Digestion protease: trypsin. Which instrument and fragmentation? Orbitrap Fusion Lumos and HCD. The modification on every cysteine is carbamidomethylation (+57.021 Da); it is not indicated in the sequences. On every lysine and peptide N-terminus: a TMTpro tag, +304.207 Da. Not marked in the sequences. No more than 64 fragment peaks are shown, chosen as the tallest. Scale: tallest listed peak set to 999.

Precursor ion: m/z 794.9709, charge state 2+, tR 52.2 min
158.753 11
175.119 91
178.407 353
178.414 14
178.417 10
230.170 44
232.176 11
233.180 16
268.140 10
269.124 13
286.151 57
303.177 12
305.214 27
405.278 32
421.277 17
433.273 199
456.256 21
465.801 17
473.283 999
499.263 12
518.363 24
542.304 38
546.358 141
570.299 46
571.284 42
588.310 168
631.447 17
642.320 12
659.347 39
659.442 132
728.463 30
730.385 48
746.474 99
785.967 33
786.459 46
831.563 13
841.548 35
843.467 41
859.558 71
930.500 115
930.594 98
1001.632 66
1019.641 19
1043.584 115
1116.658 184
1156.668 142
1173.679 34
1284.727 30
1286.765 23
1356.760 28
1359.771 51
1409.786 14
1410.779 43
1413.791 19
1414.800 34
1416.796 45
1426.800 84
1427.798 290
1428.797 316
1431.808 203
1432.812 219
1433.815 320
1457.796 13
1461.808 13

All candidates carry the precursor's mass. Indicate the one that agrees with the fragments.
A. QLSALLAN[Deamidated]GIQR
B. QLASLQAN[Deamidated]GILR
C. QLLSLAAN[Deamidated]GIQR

C - QLLSLAAN[Deamidated]GIQR.

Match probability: 0.99
Marked peaks: y1 = 175.119 | y2-NH3 = 286.151 | y2 = 303.177 | intact tag = 305.214 | a1 = 405.278 | b1 = 433.273 | y4-NH3 = 456.256 | y4 = 473.283 | a2 = 518.363 | b2 = 546.358 | y5-NH3 = 571.284 | y5 = 588.310 | a3 = 631.447 | y6-NH3 = 642.320 | y6 = 659.347 | b3 = 659.442 | b4-H2O = 728.463 | y7 = 730.385 | b4 = 746.474 | precursor-H2O^2 = 785.967 | precursor-NH3^2 = 786.459 | a5 = 831.563 | b5-H2O = 841.548 | y8 = 843.467 | b5 = 859.558 | y9 = 930.500 | b6 = 930.594 | b7 = 1001.632 | y10 = 1043.584 | b8 = 1116.658 | y11 = 1156.668 | b9 = 1173.679 | b10 = 1286.765